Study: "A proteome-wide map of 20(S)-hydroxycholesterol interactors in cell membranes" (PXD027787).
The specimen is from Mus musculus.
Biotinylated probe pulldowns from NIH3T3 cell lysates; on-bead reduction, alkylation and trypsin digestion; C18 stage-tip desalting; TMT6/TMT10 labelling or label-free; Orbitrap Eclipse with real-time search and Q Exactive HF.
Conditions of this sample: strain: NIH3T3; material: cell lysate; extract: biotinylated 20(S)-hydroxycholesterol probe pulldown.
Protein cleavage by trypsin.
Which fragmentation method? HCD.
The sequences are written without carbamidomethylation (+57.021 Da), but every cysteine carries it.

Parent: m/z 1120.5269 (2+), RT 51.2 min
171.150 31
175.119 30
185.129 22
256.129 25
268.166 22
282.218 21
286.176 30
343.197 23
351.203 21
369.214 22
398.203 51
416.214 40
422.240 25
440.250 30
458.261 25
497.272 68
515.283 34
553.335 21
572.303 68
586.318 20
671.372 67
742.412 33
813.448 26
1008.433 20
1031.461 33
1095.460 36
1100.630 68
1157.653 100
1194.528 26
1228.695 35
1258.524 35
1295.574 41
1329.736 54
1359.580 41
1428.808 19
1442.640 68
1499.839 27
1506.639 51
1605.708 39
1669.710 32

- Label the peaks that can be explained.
  175.12: y1 +R, 1008.43: y8, 1095.46: y9 +S, 1258.52: y10 +Y, 1359.58: y11 +T, 1506.64: y12 +F, 1669.71: y13 +Y, 185.13: b2 +LA, 286.18: b3 +T, 458.26: b5 +TA, 1031.46: y9-CH4SO, 1194.53: y10-CH4SO, 1295.57: y11-CH4SO, 1442.64: y12-CH4SO, 1605.71: y13-CH4SO, 268.17: b3-H2O, 369.21: b4-H2O, 440.25: b5-H2O, 553.34: b6-H2O

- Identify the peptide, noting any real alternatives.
  LATTALYFTYSALEEEM(ox)DR - very high, 99%

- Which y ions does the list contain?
  y1, y8, y9, y10, y11, y12 and y13.

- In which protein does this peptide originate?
  Heme oxygenase 2 (Hmox2, O70252), residues 68 to 86.